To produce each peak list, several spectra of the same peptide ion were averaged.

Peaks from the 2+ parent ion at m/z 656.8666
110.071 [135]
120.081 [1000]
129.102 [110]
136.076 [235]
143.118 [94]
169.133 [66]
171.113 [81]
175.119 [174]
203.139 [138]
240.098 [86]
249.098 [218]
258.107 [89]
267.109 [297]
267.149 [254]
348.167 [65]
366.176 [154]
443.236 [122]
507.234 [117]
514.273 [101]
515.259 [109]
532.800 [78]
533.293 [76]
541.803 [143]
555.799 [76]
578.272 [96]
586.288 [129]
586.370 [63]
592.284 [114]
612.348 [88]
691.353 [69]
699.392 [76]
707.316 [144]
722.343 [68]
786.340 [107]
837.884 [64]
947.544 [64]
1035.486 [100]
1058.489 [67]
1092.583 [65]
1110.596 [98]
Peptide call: EHVTKPVVGYIA
Estimated confidence: fairly confident, 90%
Modified residues: none | Chemical formula: C61H97N15O17 | Bond coverage: 4 of 11 | Stretches of unproven order: E1-H2, T4-Y10
Peak annotations:
Imm-H	110.071
Imm-Y	136.076
y2	203.139
b2-H2O	249.098
b2	267.109
b3-H2O	348.167
b3	366.176
b10++	555.799
b11++	612.348
b10-H2O	1092.583
b10	1110.596

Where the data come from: Species: Escherichia coli. The spectra were recorded with HCD fragmentation.